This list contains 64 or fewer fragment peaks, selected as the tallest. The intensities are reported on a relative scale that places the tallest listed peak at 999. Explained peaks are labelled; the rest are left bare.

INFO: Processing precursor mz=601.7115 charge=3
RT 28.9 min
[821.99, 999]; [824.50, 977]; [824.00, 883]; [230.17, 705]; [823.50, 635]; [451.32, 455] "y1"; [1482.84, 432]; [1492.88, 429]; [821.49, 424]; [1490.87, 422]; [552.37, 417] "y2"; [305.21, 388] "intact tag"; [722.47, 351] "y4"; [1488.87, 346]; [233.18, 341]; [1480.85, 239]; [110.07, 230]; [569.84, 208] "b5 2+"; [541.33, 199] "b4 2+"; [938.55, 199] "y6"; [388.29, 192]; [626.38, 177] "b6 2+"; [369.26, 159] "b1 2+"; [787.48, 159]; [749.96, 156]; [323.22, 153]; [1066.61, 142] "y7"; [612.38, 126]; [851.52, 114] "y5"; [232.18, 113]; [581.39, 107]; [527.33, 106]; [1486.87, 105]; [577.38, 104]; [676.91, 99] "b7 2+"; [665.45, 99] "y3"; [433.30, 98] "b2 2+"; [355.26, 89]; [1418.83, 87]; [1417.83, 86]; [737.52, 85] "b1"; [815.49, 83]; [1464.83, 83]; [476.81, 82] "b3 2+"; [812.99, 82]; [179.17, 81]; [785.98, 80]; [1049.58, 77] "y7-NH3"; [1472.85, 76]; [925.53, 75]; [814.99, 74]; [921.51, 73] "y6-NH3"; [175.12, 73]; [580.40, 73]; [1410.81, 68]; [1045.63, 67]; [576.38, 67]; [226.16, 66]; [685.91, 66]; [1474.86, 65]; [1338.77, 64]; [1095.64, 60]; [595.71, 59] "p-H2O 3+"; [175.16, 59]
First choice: [TMTpro]-K[TMTpro]QSEGLTK[TMTpro]
How sure: 0.99
Modifications: a TMTpro tag on the N-terminus, a TMTpro tag on K1 and a TMTpro tag on K8
Elemental formula: C61[13C]21H142N14[15N]6O23
Monoisotopic mass: 1802.1083 Da
Precursor error: +2.4 ppm
Matched intensity: 26%
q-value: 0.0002
Residues whose order the peaks leave open: none

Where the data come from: Sample details: organism: Homo sapiens; influenza A virus; strain: A549; material: cells; fraction: F13. The proteins had been digested by trypsin. Fragmentation mode: HCD.